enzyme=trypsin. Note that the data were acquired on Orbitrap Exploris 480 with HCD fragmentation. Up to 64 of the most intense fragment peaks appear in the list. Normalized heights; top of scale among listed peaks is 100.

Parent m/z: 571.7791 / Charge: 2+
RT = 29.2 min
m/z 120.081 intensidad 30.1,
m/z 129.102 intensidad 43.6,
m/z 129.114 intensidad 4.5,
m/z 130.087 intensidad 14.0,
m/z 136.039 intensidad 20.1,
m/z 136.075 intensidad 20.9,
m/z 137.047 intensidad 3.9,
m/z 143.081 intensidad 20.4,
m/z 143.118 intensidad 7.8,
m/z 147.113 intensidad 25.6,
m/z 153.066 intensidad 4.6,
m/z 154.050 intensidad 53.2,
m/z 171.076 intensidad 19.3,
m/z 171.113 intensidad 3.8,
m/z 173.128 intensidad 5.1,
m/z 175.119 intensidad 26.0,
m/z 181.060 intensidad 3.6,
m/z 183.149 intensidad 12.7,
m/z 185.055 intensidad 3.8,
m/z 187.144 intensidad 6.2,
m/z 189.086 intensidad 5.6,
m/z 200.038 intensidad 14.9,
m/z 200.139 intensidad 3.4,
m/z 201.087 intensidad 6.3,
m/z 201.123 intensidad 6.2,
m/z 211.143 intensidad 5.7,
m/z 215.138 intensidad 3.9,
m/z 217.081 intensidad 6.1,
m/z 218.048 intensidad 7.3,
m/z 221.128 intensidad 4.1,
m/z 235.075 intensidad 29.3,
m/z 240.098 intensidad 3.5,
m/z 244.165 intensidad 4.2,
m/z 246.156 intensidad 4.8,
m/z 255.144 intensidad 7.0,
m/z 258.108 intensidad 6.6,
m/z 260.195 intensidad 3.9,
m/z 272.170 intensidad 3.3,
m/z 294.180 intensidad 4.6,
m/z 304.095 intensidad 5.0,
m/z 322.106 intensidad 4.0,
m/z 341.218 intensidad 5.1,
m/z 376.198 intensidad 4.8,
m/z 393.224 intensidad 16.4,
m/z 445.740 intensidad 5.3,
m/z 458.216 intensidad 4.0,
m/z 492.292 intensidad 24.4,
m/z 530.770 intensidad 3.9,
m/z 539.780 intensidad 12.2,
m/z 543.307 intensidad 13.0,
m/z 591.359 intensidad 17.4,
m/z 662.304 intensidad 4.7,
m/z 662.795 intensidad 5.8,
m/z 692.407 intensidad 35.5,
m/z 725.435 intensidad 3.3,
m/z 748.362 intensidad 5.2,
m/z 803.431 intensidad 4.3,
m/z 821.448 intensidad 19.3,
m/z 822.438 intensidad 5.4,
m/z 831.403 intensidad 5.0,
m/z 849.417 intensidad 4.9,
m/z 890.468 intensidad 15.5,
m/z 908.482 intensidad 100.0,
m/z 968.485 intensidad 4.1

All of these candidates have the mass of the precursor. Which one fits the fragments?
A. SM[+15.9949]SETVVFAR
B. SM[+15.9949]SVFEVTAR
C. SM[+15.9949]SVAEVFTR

Final answer: A, SM[+15.9949]SETVVFAR.

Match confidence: near certain, 99%
Marked peaks: 120.081 -> imm. F, 129.114 -> imm. R, 171.076 -> b2-CH4SO, 173.128 -> internal TV-CO, 175.119 -> y1, 189.086 -> internal SE-CO, 201.123 -> internal TV, 217.081 -> internal SE, 235.075 -> b2, 246.156 -> y2, 258.108 -> b3-CH4SO, 304.095 -> b3-H2O, 322.106 -> b3, 376.198 -> y3-NH3, 393.224 -> y3, 445.740 -> y8-H2O^2+, 492.292 -> y4, 539.780 -> precursor-CH4SO^2+, 591.359 -> y5, 692.407 -> y6, 821.448 -> y7, 890.468 -> y8-H2O, 908.482 -> y8